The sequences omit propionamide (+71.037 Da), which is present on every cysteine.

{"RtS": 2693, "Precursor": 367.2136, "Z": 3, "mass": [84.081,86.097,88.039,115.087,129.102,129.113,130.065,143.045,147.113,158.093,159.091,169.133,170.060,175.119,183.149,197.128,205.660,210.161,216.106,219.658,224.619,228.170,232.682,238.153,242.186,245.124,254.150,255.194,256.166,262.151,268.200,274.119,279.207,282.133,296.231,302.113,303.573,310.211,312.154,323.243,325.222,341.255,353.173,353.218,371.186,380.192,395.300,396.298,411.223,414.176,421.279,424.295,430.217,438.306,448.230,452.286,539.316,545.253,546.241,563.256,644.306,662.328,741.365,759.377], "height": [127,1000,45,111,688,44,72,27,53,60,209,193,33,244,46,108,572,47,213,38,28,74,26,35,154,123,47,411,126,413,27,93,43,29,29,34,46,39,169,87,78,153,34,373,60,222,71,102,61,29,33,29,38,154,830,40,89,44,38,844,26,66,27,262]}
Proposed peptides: {"IKVPVDWSR": "99%"}
Modifications: none | Elemental formula: C51H82N14O13 | Intensity explained: 65% | Protein match: Lymphocyte cytosolic protein 1 (LCP1, A0A3Q1LSN0) | Location: 442-450 | Protein's organism: Bos taurus | Observed mass: 1098.619 Da
Explained peaks:
84.081 → imm. K-NH3
86.097 → imm. L/I
88.039 → imm. D
129.113 → imm. R
158.093 → y1-NH3
159.091 → imm. W
169.133 → int. VP-CO
175.119 → y1
197.128 → int. VP
216.106 → y3-NH3^2
219.658 → b4^2
224.619 → y3^2
228.170 → int. KV
242.186 → b2
245.124 → y2-NH3
262.151 → y2
274.119 → int. WS
282.133 → y4^2
302.113 → int. DW
312.154 → int. PVD
323.243 → b3-H2O
325.222 → int. KVP
341.255 → b3
371.186 → y6-H2O^2
380.192 → y6^2
411.223 → int. VPVD
421.279 → b4-NH3
430.217 → y3-H2O
438.306 → b4
448.230 → y3
563.256 → y4
662.328 → y5
741.365 → y6-H2O
759.377 → y6

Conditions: The biological source of the sample is Bos taurus. Conditions of this sample: strain: German Holstein; material: kidney cortex and medulla; medium: total mixed ration, 15% crude protein. Digested with trypsin. The experiment used Q Exactive HF as its mass spectrometer.